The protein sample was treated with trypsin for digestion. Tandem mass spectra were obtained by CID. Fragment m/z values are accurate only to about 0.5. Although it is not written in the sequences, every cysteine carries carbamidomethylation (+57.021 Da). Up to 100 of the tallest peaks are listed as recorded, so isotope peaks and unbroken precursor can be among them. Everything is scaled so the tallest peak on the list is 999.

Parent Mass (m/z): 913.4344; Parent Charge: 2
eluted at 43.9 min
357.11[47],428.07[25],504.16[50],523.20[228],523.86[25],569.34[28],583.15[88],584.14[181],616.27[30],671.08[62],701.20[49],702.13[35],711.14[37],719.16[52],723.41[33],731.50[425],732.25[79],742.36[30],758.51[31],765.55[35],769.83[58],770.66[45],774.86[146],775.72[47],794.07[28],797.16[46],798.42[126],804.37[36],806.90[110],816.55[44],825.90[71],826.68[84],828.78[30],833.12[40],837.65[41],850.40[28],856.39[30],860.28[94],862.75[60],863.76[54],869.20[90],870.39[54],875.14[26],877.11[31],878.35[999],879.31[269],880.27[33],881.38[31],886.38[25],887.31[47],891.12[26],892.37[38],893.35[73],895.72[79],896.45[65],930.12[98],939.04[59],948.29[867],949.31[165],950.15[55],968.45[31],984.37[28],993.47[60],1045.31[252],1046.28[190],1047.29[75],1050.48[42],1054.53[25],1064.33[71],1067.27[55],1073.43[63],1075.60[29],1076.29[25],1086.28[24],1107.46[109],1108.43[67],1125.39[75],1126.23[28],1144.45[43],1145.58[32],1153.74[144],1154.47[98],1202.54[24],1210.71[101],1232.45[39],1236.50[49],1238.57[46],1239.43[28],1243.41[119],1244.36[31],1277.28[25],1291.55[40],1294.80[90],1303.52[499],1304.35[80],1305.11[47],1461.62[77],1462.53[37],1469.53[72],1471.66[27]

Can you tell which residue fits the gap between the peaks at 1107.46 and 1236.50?
The gap amounts to 129.04; the matching residue is glutamate (E) at residue mass 129.04.

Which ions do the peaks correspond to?
y3 +PLK	357.11
y5 +PE	583.15
y8 +PPT	878.35
y9 +D	993.47
y10 +G	1050.48
y11 +G	1107.46
y12 +E	1236.50
y14 +PQ	1461.62
y14++	731.50
y15++ +S	774.86
b7	719.16
b10 +GGD	948.29
b11 +P	1045.31
b13 +PT	1243.41
b15 +PE	1469.53
b7-H2O	701.20
b12-NH3	1125.39
y8 isotope	879.31
b10 isotope	949.31
b11 isotope	1046.28
y11 isotope	1108.43
b12-NH3 isotope	1126.23
b13 isotope	1244.36
y14 isotope	1462.53

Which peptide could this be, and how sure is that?
GGYSPQEGGDPPTPEPLK (confident, 99%)

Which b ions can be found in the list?
b7, b10, b11, b13 and b15.

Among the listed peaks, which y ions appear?
y3, y5, y8, y9, y10, y11, y12, y14 and y15.